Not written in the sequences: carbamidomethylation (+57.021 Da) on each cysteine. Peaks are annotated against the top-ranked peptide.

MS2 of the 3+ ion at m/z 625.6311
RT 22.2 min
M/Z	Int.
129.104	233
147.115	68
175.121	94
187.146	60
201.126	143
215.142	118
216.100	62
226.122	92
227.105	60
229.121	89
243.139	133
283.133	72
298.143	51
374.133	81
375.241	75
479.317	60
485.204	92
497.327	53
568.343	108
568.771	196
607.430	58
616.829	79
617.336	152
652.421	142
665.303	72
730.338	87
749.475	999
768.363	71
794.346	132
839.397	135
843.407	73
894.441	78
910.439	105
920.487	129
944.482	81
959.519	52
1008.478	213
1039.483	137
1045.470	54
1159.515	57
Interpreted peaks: {"y1 +K": 147.115, "y7": 843.407, "y9 +SD": 1045.470, "y10 +N": 1159.515, "y12^2+ +GL": 665.303, "b2 +VE": 229.121, "y1-H2O": 129.104, "a2": 201.126}
Peptide matches:
  VETSEGLNSDLEMHADK	90%
Molecular formula: C76H123N21O32S; Calculated mass: 1873.8364 Da; Precursor mass error: +18.7 ppm; Explained intensity: 16%; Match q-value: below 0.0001; Species: Homo sapiens; Measured neutral mass: 1873.871 Da; Order not fixed by the main ion series: V1-E2, T3-E5, G6-L7, S9-D10, L11-D16

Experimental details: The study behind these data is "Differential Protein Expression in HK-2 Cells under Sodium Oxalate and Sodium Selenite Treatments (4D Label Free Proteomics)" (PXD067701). Sample from Homo sapiens. The sample: strain: HK-2; material: cells. enzyme=trypsin. Tandem mass spectra were obtained on Q Exactive by means of HCD fragmentation.